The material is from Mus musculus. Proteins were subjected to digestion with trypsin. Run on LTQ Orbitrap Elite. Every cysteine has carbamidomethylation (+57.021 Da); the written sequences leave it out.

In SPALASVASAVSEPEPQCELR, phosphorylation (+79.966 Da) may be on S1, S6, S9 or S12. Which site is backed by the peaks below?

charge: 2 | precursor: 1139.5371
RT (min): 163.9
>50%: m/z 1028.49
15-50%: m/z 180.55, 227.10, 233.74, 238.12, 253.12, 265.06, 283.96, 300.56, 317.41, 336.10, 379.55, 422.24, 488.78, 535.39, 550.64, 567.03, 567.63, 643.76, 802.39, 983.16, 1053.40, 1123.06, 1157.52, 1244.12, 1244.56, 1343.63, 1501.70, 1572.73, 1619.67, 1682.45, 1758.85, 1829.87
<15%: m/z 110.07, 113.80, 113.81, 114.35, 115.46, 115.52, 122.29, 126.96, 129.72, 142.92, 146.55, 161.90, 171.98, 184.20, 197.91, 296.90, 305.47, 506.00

Modification site S1, peptide S[Phospho]PALASVASAVSEPEPQCELR. The evidence from b(3) at 336.10, y(16) at 1758.85 and y(17) at 1829.87 fits S1 and not S6. b(3) at 336.10, y(13) at 1501.70 and y(14) at 1572.73: consistent with S1, not with S9. The observation of b(3) at 336.10, y(10) at 1244.56 and y(14) at 1572.73 is consistent with S1 and inconsistent with S12.

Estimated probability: 90%
Peak annotations: int EP 227.10 | b(3)-H3PO4 238.12 | b(2) 265.06 | b(3) 336.10 | b(5)-H3PO4 422.24 | y(6) 802.39 | y(8) 1028.49 | y(9) 1157.52 | y(10) 1244.56 | y(11) 1343.63 | y(13) 1501.70 | y(14) 1572.73 | y(16) 1758.85 | y(17) 1829.87